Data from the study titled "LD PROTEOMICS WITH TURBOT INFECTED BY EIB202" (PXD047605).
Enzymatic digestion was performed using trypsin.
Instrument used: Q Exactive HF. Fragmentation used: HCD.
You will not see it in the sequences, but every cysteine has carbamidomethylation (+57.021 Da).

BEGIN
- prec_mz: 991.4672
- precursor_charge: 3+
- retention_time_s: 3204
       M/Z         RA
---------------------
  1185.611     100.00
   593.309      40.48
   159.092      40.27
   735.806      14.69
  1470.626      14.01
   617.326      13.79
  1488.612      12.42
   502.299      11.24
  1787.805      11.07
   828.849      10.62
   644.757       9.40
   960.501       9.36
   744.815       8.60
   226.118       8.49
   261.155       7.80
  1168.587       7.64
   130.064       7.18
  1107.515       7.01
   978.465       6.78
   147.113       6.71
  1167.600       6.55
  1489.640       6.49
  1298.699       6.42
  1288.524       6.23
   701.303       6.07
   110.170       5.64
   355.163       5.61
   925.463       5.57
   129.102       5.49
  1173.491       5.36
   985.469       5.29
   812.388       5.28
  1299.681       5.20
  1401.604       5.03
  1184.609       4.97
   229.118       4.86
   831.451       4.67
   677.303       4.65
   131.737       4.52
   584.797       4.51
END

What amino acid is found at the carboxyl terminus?
That is lysine (K).

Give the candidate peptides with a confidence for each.
VEM(ox)GTSSHNDVDLSWIPQETLN(deam)QINK
Conf.: 0.95
Competing matches: nothing close

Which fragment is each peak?
129.10 = y1-H2O, 147.11 = y1, 159.09 = immonium W, 226.12 = internal-PQ, 229.12 = b2, 261.16 = y2, 355.16 = internal-PQE, 502.30 = y4, 584.80 = y10-NH3^2+, 593.31 = y10^2+, 617.33 = y5, 644.76 = b12^2+, 701.30 = b13^2+, 735.81 = b14-H2O^2+, 744.82 = b14^2+, 828.85 = b15-H2O^2+, 831.45 = y7, 960.50 = y8, 985.47 = p-H2O^3+, 1167.60 = y10-H2O, 1168.59 = y10-NH3, 1173.49 = b11, 1185.61 = y10, 1288.52 = b12, 1298.70 = y11, 1401.60 = b13, 1470.63 = b14-H2O, 1488.61 = b14, 1787.81 = b16